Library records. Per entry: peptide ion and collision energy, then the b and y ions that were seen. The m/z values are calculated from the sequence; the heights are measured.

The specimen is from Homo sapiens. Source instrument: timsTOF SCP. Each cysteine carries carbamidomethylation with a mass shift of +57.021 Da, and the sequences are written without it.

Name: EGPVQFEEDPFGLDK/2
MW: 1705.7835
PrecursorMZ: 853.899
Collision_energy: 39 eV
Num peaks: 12
262.140 59 y_2
383.193 70 b_4
432.245 59 y_4
658.320 70 b_6
676.366 100 y_6
787.362 55 b_7
791.393 76 y_7
920.436 45 y_8
1031.432 55 b_9
1049.479 62 y_9
1196.547 73 y_10
1324.606 37 y_11

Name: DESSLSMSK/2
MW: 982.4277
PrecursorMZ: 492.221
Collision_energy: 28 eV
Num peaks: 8
234.145 40 y_2
245.077 29 b_2
332.109 37 b_3
365.185 100 y_3
452.217 40 y_4
565.301 42 y_5
652.333 29 y_6
739.365 58 y_7

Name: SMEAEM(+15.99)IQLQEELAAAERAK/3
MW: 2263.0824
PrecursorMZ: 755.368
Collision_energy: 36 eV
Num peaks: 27
348.122 30 b_3
374.251 46 y_3
419.159 35 b_4
479.769 72 y_9^2+
503.294 64 y_4
548.202 4 b_5
574.331 29 y_5
608.320 58 y_11^2+
645.368 62 y_6
664.862 41 y_12^2+
695.237 29 b_6
716.405 42 y_7
728.891 56 y_13^2+
785.433 35 y_14^2+
808.322 29 b_7
829.489 39 y_8
858.951 32 y_15^2+
923.472 37 y_16^2+
936.380 23 b_8
958.532 29 y_9
958.991 75 y_17^2+
1023.512 100 y_18^2+
1023.977 19 b_18^2+
1087.574 25 y_10
1089.032 33 y_19^2+
1215.633 30 y_11
1306.565 20 b_11

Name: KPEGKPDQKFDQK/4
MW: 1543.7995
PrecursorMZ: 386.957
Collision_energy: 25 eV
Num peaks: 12
390.198 71 y_3
412.219 68 b_4
440.730 73 b_8^2+
503.254 100 y_8^2+
537.267 40 y_4
540.314 62 b_5
595.812 87 y_10^2+
752.394 37 b_7
793.420 31 y_6
880.452 15 b_8
908.447 26 y_7
1005.500 61 y_8

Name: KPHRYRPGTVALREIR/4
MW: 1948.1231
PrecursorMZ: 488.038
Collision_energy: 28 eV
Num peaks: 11
226.155 100 b_2
288.203 65 y_2
341.693 39 b_5^2+
343.719 56 y_5^2+
417.246 35 y_3
419.743 80 b_6^2+
519.315 40 b_4
556.333 72 y_10^2+
596.839 90 b_10^2+
632.357 54 b_11^2+
686.431 39 y_5

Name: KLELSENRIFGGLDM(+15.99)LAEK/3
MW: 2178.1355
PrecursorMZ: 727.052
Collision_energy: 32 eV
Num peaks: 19
242.186 49 b_2
276.155 100 y_2
371.229 11 b_3
548.771 67 y_10^2+
571.345 56 b_5
605.313 18 y_11^2+
607.312 47 y_5
615.846 64 b_10^2+
683.363 60 y_12^2+
700.388 43 b_6
722.339 66 y_6
729.409 33 b_13^2+
786.923 51 b_14^2+
848.422 53 y_15^2+
860.440 48 b_15^2+
892.444 50 y_8
916.982 48 b_16^2+
949.466 17 y_9
969.485 51 y_17^2+